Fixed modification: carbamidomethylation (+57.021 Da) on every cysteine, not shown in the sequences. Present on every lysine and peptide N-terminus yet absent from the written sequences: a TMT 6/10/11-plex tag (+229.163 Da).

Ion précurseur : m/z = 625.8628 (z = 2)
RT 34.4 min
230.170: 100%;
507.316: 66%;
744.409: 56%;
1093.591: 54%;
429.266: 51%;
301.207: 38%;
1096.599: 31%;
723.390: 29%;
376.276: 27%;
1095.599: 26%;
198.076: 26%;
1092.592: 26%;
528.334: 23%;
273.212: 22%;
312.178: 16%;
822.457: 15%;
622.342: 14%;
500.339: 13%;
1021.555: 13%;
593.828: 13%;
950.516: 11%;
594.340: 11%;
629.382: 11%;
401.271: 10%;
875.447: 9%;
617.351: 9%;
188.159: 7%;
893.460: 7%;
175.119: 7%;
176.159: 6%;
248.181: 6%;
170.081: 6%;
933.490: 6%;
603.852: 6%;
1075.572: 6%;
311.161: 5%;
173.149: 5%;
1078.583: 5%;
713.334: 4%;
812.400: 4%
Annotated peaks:
376.28,y1
507.32,y2
622.34,y3
723.39,y4
822.46,y5
950.52,y6
301.21,b1
429.27,b2
528.33,b3
629.38,b4
744.41,b5
875.45,b6
933.49,y6-NH3
273.21,a1
401.27,a2
500.34,a3
617.35,p-NH3++
230.17,cleaved tag
Best hit: AQVTDMK
ID confidence: 99%
Monoisotopic mass: 1249.7106 Da; Intensity explained: 64%; Backbone bonds with an ion: 6 of 6; From protein: Myosin-9 (Myh9, Q8VDD5); Location: 1364-1370; Neutral mass: 1249.711 Da; Specificity: one end was not made by the enzyme; Residues the ladder does not order: none

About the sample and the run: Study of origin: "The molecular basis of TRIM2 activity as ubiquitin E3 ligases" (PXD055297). The study covers Homo sapiens and Mus musculus. Sample conditions: method: TMT isobaric labelling, high pH reversed-phase fractionation, nanoLC-MS/MS DDA; fraction: fraction 11. Digestion of the proteins employed trypsin. Tandem mass spectra were obtained by HCD.